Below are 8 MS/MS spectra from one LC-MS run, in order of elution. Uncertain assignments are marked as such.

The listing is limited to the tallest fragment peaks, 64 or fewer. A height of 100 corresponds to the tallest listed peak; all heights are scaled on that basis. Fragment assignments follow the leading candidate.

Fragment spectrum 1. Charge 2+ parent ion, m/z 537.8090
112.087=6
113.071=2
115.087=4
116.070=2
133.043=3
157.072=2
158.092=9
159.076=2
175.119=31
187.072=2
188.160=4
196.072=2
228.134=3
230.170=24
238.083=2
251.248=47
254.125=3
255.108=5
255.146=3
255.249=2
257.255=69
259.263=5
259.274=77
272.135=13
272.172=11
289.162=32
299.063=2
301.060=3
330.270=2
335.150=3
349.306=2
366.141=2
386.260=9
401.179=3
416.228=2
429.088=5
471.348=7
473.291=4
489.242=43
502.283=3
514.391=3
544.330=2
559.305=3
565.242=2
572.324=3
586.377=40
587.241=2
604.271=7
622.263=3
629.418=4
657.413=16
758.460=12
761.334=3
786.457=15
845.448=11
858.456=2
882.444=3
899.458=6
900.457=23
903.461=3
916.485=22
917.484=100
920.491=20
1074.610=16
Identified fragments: 175.119 y1; 289.162 y2; 489.242 y4; 604.271 y5; 471.348 b2; 586.377 b3; 657.413 b4; 786.457 b5; 158.092 y1-NH3; 272.135 y2-NH3; 401.179 y3-NH3; 587.241 y5-NH3; 629.418 a4; 758.460 a5; 1074.610 parent; 544.330 int. K(+229.16)DA; 112.087 R-NH3 immonium; 230.170 tag ion
Top candidate: LK(+229.16)DAENR (good)

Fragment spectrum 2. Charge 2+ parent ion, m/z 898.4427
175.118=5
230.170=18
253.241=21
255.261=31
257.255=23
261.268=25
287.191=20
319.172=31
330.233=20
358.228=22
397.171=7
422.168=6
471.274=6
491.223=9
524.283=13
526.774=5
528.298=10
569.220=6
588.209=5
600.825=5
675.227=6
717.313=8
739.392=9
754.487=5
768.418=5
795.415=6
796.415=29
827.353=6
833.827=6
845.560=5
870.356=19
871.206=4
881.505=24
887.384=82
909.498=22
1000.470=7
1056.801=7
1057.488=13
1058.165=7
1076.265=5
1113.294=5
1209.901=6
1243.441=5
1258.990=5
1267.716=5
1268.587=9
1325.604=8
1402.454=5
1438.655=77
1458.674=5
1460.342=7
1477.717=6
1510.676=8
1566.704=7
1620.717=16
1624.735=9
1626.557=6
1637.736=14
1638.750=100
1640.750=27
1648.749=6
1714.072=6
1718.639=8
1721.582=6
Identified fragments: 175.118 y1; 319.172 y3; 491.223 y5; 717.313 y7; 887.384 y9; 1000.470 y10; 1057.488 y11; 1268.587 y13; 1325.604 y14; 1438.655 y15; 287.191 b1; 358.228 b2; 471.274 b3; 528.298 b4; 739.392 b6; 796.415 b7; 909.498 b8; 1477.717 b14; 870.356 y9-NH3; 330.233 a2; 768.418 a7; 881.505 a8; 397.171 int. P(+15.99)GPE; 569.220 int. P(+15.99)GPEGD; 230.170 tag ion
Top candidate: (+229.16)-GAP(+15.99)GPNGIP(+15.99)GPEGDSGR (fair)

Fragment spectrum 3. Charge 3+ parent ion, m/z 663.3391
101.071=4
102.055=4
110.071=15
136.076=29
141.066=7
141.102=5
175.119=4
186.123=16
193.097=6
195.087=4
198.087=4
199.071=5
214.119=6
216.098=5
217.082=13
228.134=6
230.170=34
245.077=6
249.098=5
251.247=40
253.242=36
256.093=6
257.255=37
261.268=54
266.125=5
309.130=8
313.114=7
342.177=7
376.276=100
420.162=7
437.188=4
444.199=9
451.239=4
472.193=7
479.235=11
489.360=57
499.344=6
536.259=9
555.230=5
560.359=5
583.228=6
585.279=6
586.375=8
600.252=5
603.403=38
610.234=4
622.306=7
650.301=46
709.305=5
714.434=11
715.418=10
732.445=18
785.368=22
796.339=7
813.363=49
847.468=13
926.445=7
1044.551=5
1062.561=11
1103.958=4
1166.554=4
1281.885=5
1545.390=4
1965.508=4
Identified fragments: 376.276 y1; 489.360 y2; 603.403 y3; 732.445 y4; 847.468 y5; 1062.561 y8; 214.119 b2; 342.177 b3; 479.235 b4; 536.259 b5; 650.301 b6; 813.363 b7; 926.445 b8; 586.375 y3-NH3; 714.434 y4-H2O; 715.418 y4-NH3; 1044.551 y8-H2O; 796.339 b7-NH3; 186.123 a2; 451.239 a4; 622.306 a6; 785.368 a7; 195.087 int. HG; 198.087 int. GGT-H2O; 199.071 int. TD-H2O; 216.098 int. GGT; 217.082 int. TD; 228.134 int. VQ; 245.077 int. DE; 266.125 int. QH; 309.130 int. HGN; 437.188 int. QHGN; 472.193 int. HGNY; 101.071 Q immonium; 102.055 E immonium; 110.071 H immonium; 136.076 Y immonium; 230.170 tag ion
Top candidate: NVQHGNYLGGTDENLK(+229.16) (firm)

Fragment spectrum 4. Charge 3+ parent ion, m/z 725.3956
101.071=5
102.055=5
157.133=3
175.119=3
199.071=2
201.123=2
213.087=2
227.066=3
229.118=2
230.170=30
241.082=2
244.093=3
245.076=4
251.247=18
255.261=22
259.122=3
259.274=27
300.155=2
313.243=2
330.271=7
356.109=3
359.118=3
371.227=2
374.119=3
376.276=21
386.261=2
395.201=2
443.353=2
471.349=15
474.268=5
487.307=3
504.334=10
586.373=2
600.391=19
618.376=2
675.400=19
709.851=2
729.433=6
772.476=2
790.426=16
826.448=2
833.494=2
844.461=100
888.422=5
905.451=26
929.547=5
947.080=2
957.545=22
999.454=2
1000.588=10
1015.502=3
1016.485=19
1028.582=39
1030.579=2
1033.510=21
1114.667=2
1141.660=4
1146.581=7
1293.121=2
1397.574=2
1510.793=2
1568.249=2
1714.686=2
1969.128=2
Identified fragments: 376.276 y1; 504.334 y2; 618.376 y3; 675.400 y4; 790.426 y5; 905.451 y6; 1033.510 y7; 471.349 b2; 600.391 b3; 729.433 b4; 844.461 b5; 957.545 b6; 1028.582 b7; 1141.660 b8; 487.307 y2-NH3; 888.422 y6-NH3; 1015.502 y7-H2O; 1016.485 y7-NH3; 826.448 b5-H2O; 330.271 a1; 443.353 a2; 929.547 a6; 1000.588 a7; 201.123 int. DL-CO; 227.066 int. ED-H2O; 229.118 int. DL; 244.093 int. QD; 245.076 int. ED; 300.155 int. DLA; 356.109 int. EED-H2O; 359.118 int. QDD; 374.119 int. EED; 101.071 Q immonium; 102.055 E immonium; 230.170 tag ion
Top candidate: K(+229.16)LEEDLAIQDDGNQK(+229.16) (firm)

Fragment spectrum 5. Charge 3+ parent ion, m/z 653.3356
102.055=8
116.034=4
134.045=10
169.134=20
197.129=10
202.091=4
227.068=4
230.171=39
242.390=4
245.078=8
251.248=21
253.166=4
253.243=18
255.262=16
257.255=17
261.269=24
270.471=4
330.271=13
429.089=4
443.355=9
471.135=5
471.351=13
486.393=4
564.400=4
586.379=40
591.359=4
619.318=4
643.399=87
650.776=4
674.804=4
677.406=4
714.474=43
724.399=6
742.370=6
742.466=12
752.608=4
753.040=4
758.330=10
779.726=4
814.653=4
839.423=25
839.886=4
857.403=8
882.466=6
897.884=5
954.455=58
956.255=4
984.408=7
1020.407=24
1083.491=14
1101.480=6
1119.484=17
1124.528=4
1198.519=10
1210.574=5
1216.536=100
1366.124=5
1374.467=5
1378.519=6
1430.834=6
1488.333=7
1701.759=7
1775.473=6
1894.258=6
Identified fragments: 134.045 y1; 1020.407 y8; 1119.484 y9; 1216.536 y10; 471.351 b2; 586.379 b3; 643.399 b4; 742.466 b5; 116.034 y1-H2O; 245.078 y2-H2O; 1101.480 y9-H2O; 1198.519 y10-H2O; 330.271 a1; 443.355 a2; 714.474 a5; 169.134 int. VP-CO; 197.129 int. VP; 724.399 int. PVIREE; 102.055 E immonium; 230.171 tag ion
Top candidate: K(+229.16)LDGVPVIREEDDED (good)

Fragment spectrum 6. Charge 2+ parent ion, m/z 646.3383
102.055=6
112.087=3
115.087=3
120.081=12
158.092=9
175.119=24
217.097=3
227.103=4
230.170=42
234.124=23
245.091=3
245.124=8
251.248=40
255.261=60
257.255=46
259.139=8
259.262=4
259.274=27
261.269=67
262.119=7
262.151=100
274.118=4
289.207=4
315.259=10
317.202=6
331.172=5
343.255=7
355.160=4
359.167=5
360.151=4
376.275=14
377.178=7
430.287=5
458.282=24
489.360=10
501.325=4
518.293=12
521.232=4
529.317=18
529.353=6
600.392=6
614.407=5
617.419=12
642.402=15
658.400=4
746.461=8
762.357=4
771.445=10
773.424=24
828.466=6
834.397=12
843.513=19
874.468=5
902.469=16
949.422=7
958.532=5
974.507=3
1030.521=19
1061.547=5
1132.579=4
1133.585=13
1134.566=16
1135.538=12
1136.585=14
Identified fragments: 175.119 y1; 262.151 y2; 377.178 y3; 521.232 y5; 834.397 y8; 949.422 y9; 343.255 b1; 458.282 b2; 529.317 b3; 642.402 b4; 771.445 b5; 828.466 b6; 1030.521 b8; 158.092 y1-NH3; 245.124 y2-NH3; 359.167 y3-H2O; 360.151 y3-NH3; 315.259 a1; 430.287 a2; 501.325 a3; 614.407 a4; 102.055 E immonium; 112.087 R-NH3 immonium; 230.170 tag ion
Top candidate: (+229.16)-IDALEGSN(+0.98)SR (firm)

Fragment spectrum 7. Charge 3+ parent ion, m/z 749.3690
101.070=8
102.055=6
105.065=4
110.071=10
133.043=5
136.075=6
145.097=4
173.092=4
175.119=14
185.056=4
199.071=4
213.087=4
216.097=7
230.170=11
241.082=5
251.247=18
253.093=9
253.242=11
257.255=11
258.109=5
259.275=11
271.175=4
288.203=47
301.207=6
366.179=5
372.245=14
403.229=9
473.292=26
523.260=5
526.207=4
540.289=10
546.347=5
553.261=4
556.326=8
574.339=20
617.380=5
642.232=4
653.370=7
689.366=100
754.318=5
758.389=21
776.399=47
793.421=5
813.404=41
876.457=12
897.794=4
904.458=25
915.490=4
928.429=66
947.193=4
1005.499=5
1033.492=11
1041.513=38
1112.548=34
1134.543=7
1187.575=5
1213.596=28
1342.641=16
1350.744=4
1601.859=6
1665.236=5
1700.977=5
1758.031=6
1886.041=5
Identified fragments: 175.119 y1; 288.203 y2; 403.229 y3; 540.289 y4; 653.370 y5; 813.404 y6; 928.429 y7; 1041.513 y8; 1112.548 y9; 1213.596 y10; 1342.641 y11; 301.207 b1; 372.245 b2; 473.292 b3; 574.339 b4; 689.366 b5; 776.399 b6; 904.458 b7; 1033.492 b8; 1134.543 b9; 271.175 y2-NH3; 523.260 y4-NH3; 556.326 b4-H2O; 758.389 b6-H2O; 1187.575 b10-H2O; 546.347 a4; 876.457 a7; 1005.499 a8; 145.097 int. AT-CO; 173.092 int. AT; 216.097 int. SQ; 253.093 int. HD; 258.109 int. QE; 366.179 int. LHD; 526.207 int. DC(+57.02)LH; 101.070 Q immonium; 102.055 E immonium; 110.071 H immonium; 133.043 C(cam) immonium; 230.170 tag ion
Top candidate: (+229.16)-AATTDSQETAIDC(+57.02)LHDLR (firm)

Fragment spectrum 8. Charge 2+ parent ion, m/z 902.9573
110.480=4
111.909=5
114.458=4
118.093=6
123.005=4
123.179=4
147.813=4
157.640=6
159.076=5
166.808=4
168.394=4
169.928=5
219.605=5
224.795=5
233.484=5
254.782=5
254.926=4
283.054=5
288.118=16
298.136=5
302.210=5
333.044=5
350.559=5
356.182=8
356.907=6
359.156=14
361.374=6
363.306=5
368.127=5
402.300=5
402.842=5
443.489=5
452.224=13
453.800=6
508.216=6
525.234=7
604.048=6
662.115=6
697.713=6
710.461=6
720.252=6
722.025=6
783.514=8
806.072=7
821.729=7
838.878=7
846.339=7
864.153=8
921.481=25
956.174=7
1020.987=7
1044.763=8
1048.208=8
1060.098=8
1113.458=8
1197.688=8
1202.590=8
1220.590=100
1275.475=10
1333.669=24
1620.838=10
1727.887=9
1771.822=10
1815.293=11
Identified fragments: 452.224 y3; 921.481 y8; 1220.590 y11; 1333.669 y12; 159.076 b2; 288.118 b3; 359.156 b4
Top candidate: TGEALIPSDAGILDNYR (good)

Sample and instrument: Species sampled: Mytilus galloprovincialis. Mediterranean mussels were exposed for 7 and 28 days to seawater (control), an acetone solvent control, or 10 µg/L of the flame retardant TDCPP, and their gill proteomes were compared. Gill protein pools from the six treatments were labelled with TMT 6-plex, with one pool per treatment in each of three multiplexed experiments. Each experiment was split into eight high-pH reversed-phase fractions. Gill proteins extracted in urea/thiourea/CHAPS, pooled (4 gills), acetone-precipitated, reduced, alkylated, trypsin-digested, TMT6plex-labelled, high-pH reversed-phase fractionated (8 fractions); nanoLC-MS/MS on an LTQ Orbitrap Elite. Conditions of this sample: run type: fraction series; material: gills; mixed conditions: control, solvent control (acetone) and TDCPP 10 µg/L at 7 and 28 days; extract: high pH reversed-phase peptide fraction; fraction: fraction 1. Proteolysis was carried out with trypsin. Data were collected on LTQ Orbitrap Elite.